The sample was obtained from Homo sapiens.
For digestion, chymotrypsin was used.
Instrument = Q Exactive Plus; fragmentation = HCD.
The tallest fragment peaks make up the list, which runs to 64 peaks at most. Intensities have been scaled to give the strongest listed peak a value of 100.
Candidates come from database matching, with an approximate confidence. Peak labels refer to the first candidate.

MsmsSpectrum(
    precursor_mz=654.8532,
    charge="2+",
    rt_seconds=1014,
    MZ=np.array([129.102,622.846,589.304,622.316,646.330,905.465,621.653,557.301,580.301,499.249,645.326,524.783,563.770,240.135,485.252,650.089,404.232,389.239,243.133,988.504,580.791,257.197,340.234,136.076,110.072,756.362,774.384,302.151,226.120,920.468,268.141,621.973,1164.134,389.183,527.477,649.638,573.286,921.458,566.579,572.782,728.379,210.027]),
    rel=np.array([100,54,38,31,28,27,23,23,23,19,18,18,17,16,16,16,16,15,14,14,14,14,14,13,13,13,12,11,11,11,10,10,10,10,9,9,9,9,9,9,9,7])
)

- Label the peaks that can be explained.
  389.239 y(3)+ +KEL, 905.465 y(7)+, 257.197 b(2)+ +KK, 404.232 b(3)+ +M[Oxidation], 920.468 b(7)+, 524.783 b(8)++ +K, 589.304 b(9)++ +E, 243.133 y(2)-H2O+, 988.504 y(8)-CH4SO+, 340.234 b(3)-CH4SO+, 580.301 b(9)-H2O++, 580.791 b(9)-NH3++, 389.183 internal-PQY, 136.076 immonium Y

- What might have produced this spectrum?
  {"KKM[Oxidation]PQYQKEL": 0.99}

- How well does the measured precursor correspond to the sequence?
  Since the calculated m/z is 654.8527, the error works out to +0.8 ppm.

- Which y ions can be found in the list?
  y3 and y7.

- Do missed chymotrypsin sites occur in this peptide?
  The peptide has 1, after Y6.

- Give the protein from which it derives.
  Syntaxin-binding protein 1 (STXBP1, P61764), residues 332 to 341 (not unique: other genes encoding it, 1).